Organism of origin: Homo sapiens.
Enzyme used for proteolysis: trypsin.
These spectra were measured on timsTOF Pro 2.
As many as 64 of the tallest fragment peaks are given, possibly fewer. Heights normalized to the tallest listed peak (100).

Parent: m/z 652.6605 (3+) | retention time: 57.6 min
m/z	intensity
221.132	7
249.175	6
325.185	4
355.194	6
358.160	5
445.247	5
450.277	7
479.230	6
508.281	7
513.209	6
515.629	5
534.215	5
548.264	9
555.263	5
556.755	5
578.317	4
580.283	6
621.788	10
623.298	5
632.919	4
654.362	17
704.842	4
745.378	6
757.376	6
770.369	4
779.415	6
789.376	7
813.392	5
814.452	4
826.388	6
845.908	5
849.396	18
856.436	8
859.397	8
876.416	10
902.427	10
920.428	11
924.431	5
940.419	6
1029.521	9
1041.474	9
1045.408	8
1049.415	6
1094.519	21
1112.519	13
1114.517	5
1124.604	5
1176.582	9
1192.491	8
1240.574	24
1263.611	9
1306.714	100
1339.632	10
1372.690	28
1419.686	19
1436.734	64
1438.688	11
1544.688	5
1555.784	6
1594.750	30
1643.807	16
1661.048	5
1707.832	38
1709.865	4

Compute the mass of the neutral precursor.
1954.960 Da, calculated as (m/z − 1.00728) × 3.

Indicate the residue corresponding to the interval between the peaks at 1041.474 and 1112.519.
The residue mass of alanine (A) is 71.037, which matches the gap of 71.045.

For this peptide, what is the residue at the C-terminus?
R, arginine.

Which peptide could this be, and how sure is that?
TFIGTPVQATNM(ox)NDFKR
Confidence in the match: 99%

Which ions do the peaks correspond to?
m/z 450.28: y3
m/z 826.39: y6
m/z 940.42: y7
m/z 1041.47: y8
m/z 1112.52: y9
m/z 556.76: y9++
m/z 1240.57: y10
m/z 1339.63: y11
m/z 1594.75: y14
m/z 1707.83: y15
m/z 1094.52: y9-H2O
m/z 1372.69: y12-CH4SO
m/z 1419.69: y12-NH3
m/z 789.38: y14-NH3++
m/z 845.91: y15-NH3++
m/z 221.13: a2
m/z 325.19: int PVQ
m/z 355.19: int GTPV

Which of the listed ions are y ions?
y3, y6, y7, y8, y9, y10, y11, y14 and y15.

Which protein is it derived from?
Thioredoxin-like protein 1 (TXNL1, O43396), residues 264 to 280.

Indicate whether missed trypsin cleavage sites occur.
1; cleavage was missed after K16.

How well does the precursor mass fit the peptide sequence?
Computed m/z 652.6596, giving +1.3 ppm error.